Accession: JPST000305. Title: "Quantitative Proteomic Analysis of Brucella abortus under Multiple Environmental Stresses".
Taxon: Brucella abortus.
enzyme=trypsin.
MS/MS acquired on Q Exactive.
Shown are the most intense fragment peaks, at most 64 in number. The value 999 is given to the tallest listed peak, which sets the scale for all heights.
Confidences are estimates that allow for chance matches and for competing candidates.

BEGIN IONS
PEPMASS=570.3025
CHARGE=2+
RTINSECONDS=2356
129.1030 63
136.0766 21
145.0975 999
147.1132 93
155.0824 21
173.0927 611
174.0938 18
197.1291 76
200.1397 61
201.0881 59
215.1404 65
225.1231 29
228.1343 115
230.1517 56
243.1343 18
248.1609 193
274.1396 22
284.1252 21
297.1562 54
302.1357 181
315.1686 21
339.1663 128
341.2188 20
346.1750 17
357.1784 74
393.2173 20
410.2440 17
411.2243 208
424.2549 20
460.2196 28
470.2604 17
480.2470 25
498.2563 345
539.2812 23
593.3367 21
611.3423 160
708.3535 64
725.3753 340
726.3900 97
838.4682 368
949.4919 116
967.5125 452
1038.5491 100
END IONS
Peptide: TAELNLSYTK
Match confidence: 0.99
Mods: none
Mass error: +3.0 ppm
Share of listed intensity explained: 87%
Order taken from the database: L4-N5
Interpreted peaks: y1-H2O+ (129.1030), immonium Y (136.0766), a2+ (145.0975), y1+ (147.1132), b2-H2O+ (155.0824), b2+ (173.0927), b2+ iso1 (174.0938), internal LN-CO (200.1397), internal AE (201.0881), internal EL-CO (215.1404), internal EL-H2O (225.1231), internal LN (228.1343), y2-H2O+ (230.1517), internal EL (243.1343), y2+ (248.1609), a3+ (274.1396), b3-H2O+ (284.1252), internal NLS-H2O (297.1562), b3+ (302.1357), internal NLS (315.1686), internal ELN-H2O (339.1663), internal LNL (341.2188), internal ELN (357.1784), y3-H2O+ (393.2173), y3+ (411.2243), internal ELNL (470.2604), y4-H2O+ (480.2470), y4+ (498.2563), y5-H2O+ (593.3367), y5+ (611.3423), y6-NH3+ (708.3535), y7+ (838.4682), y8+ (967.5125), y9+ (1038.5491)